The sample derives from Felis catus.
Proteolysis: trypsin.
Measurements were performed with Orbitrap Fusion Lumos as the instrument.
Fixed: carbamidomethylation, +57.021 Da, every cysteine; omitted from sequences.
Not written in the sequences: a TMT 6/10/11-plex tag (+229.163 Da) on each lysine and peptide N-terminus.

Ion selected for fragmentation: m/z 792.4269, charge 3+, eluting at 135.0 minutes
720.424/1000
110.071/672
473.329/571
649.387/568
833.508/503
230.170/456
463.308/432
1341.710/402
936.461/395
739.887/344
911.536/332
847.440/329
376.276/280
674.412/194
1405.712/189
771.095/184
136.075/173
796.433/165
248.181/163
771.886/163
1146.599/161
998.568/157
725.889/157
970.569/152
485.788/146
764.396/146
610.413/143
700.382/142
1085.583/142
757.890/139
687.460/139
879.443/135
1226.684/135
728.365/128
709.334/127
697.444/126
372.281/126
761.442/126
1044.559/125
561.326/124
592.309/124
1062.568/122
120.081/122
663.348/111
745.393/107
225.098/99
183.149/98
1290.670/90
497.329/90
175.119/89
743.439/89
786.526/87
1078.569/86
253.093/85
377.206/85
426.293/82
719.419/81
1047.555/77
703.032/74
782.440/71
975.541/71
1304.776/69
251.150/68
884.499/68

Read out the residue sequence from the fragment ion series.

Precursor m/z 792.4269, charge 3+, neutral mass 2374.259 Da.

y ions, from the C-terminus, starting at water plus a proton (19.018):
y1 376.276: +357.258 = K(+229.16)
y2 463.308: +87.032 = S
y3 649.387: +186.079 = W
y4 720.424: +71.037 = A
y5 833.508: +113.084 = L/I
y6 970.569: +137.061 = H
y7 1085.583: +115.014 = D
The gap from the last y ion to the whole peptide (MH+) is 1289.68, which corresponds to a gap that this step does not resolve

b ladder, read from the N-terminal end, beginning with a proton (1.007):
b1 377.206: +376.199 = M(+15.99) with the terminal +229.16
b3 561.326: +184.120 = possibly A + L/I (order not shown)
b4 674.412: +113.086 = L/I
b5 761.442: +87.030 = S
b7 975.541: +214.099 = possibly D + V (order not shown)
b8 1062.568: +87.027 = S
b10 1290.670: +228.102 = possibly D + L/I, or E + V, or M + P, or N + N (order not shown)
b11 1405.712: +115.042 = D

So far the sequence reads M[+15.9949](184.120 Da)LS(214.099 Da)S(228.102 Da)DHLAWSK, with masses in place of the unread parts. Each L may be isoleucine.

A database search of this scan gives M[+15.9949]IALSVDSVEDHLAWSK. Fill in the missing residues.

184.120 Da is IA, whose residues add up to 184.121.
214.099 Da is VD, whose residues add up to 214.095.
228.102 Da is VE, whose residues add up to 228.111.
The whole peptide comes to 2374.261 Da, against 2374.259 measured.

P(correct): 0.99
Ion assignments:
mz,ion
110.071,imm H
225.098,int. DH-CO
230.170,whole tag
251.150,int. HL
253.093,int. DH
376.276,y_1
377.206,b_1
426.293,b_2-CH4SO
463.308,y_2
485.788,y_6²⁺
497.329,b_3-CH4SO
561.326,b_3
610.413,b_4-CH4SO
649.387,y_3
674.412,b_4
697.444,b_5-CH4SO
720.424,y_4
743.439,b_5-H2O
761.442,b_5
771.095,prec-CH4SO³⁺
771.886,b_12²⁺
833.508,y_5
911.536,b_7-CH4SO
970.569,y_6
975.541,b_7
998.568,b_8-CH4SO
1044.559,b_8-H2O
1062.568,b_8
1085.583,y_7
1226.684,b_10-CH4SO
1290.670,b_10
1341.710,b_11-CH4SO
1405.712,b_11
Further peaks fit a co-eluting peptide: GSYGDLGGPIITTQVTIPK, charge 3, m/z 792.46; its peaks: y_2 473.329, y_4 687.460, b_5 709.334, y_5 786.526, b_7 879.443, b_8 936.461, b_10 1146.599